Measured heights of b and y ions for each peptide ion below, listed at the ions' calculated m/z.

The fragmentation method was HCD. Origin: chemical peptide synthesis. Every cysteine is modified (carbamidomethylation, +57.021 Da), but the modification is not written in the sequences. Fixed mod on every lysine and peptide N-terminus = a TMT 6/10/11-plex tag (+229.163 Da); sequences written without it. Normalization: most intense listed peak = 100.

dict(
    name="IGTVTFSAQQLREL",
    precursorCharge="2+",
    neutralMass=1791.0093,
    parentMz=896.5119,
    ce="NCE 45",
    masses=np.array([132.102, 261.145, 343.254, 400.276, 417.246, 501.323, 530.330, 600.392, 658.388, 701.440, 786.447, 848.508, 857.484, 935.540, 944.516, 1006.577, 1091.584, 1134.636, 1192.632, 1291.700, 1392.748, 1449.770]),
    heights=np.array([7, 3, 85, 73, 26, 100, 14, 76, 8, 68, 7, 22, 8, 24, 9, 10, 6, 5, 6, 6, 4, 12]),
    label=["y1", "y2", "b1", "b2", "y3", "b3", "y4", "b4", "y5", "b5", "y6", "b6", "y7", "b7", "y8", "b8", "y9", "b9", "y10", "y11", "y12", "y13"]
)

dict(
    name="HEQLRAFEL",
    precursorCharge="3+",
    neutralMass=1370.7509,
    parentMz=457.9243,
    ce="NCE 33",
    masses=np.array([132.102, 184.118, 248.639, 312.669, 367.229, 438.751, 447.261, 482.780, 496.272, 556.314, 620.835, 624.330, 635.351, 748.435, 876.494]),
    heights=np.array([41, 8, 4, 9, 33, 12, 24, 25, 14, 70, 100, 5, 5, 8, 4]),
    label=["y1", "b1++", "b2++", "b3++", "b1", "y7++", "b5++", "b6++", "b2", "b7++", "b8++", "b3", "y5", "y6", "y7"]
)

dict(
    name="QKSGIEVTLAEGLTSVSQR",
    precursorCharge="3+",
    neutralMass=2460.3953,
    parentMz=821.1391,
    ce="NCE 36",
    masses=np.array([175.119, 303.178, 358.229, 390.210, 401.763, 430.274, 486.816, 489.278, 551.337, 576.310, 600.871, 651.395, 677.358, 707.937, 715.487, 743.456, 790.442, 807.977, 830.449, 836.488, 847.463, 859.540, 893.030, 943.554, 972.624, 976.506, 1047.543, 1052.594, 1101.667, 1144.149, 1160.627, 1200.735, 1261.675, 1301.783, 1360.743, 1489.786]),
    heights=np.array([21, 2, 6, 8, 3, 15, 23, 4, 100, 10, 58, 88, 23, 36, 2, 38, 12, 21, 3, 22, 52, 2, 6, 5, 5, 41, 60, 6, 11, 8, 26, 7, 27, 4, 10, 7]),
    label=["y1", "y2", "b1", "y3", "b3++", "b4++", "b5++", "y4", "b6++", "y5", "b7++", "b8++", "y6", "b9++", "b2", "b10++", "y7", "b11++", "y16++", "b12++", "y8", "b4", "b13++", "b14++", "b5", "y9", "y10", "y18++", "b6", "b18++", "y11", "b7", "y12", "b8", "y13", "y14"]
)

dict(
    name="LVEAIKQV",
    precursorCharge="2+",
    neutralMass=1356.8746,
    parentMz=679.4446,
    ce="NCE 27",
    masses=np.array([343.254, 442.323, 556.876, 571.365, 603.403, 620.905, 642.402, 716.487, 755.486, 787.524, 916.567, 1015.635]),
    heights=np.array([70, 43, 85, 43, 34, 100, 17, 21, 24, 31, 32, 36]),
    label=["b1", "b2", "b6++", "b3", "y3", "b7++", "b4", "y4", "b5", "y5", "y6", "y7"]
)

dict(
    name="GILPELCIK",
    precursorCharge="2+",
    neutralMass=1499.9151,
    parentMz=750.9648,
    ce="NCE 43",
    masses=np.array([287.192, 376.276, 400.276, 489.360, 494.789, 513.360, 610.413, 649.390, 739.455, 762.474, 852.539, 891.517, 988.570, 1012.570, 1101.654]),
    heights=np.array([59, 43, 100, 17, 1, 58, 2, 23, 20, 17, 7, 4, 32, 5, 5]),
    label=["b1", "y1", "b2", "y2", "y6++", "b3", "b4", "y3", "b5", "y4", "b6", "y5", "y6", "b7", "y7"]
)

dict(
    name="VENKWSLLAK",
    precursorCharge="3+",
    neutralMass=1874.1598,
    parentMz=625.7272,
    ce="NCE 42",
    masses=np.array([329.239, 376.276, 447.313, 458.281, 465.295, 558.334, 560.397, 572.324, 601.850, 652.429, 658.392, 673.481, 709.450, 714.934, 750.453, 760.513, 773.971, 929.582, 946.592, 1115.661]),
    heights=np.array([42, 100, 79, 36, 30, 21, 53, 21, 55, 8, 48, 24, 11, 19, 12, 40, 20, 6, 23, 4]),
    label=["b1", "y1", "y2", "b2", "b4++", "b5++", "y3", "b3", "b6++", "y7++", "b7++", "y4", "y8++", "b8++", "b9++", "y5", "y9++", "b4", "y6", "b5"]
)

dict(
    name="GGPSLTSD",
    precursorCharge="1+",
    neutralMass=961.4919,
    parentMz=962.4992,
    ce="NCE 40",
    masses=np.array([287.192, 344.213, 441.266, 528.298, 619.293, 641.382, 742.430, 829.462]),
    heights=np.array([37, 75, 9, 100, 8, 72, 55, 18]),
    label=["b1", "b2", "b3", "b4", "y6", "b5", "b6", "b7"]
)

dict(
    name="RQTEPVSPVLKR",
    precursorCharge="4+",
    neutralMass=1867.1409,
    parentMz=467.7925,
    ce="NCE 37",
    masses=np.array([175.119, 193.639, 257.669, 266.692, 308.192, 310.210, 323.234, 372.714, 375.583, 386.271, 421.240, 421.295, 464.811, 470.774, 562.871, 565.350, 612.351, 615.378, 627.393, 645.461, 668.893, 677.916, 741.946, 744.420, 841.582, 928.614, 940.541]),
    heights=np.array([29, 8, 4, 1, 5, 1, 2, 44, 6, 9, 23, 16, 38, 23, 100, 22, 13, 2, 6, 1, 4, 7, 4, 6, 5, 6, 3]),
    label=["y1", "b1++", "b2++", "y2++", "b3++", "y6+++", "y3++", "b4++", "y8+++", "b1", "b5++", "y5++", "y6++", "b6++", "y8++", "b11+++", "b9++", "b3", "y9++", "y3", "b10++", "y10++", "y11++", "b4", "y5", "y6", "b6"]
)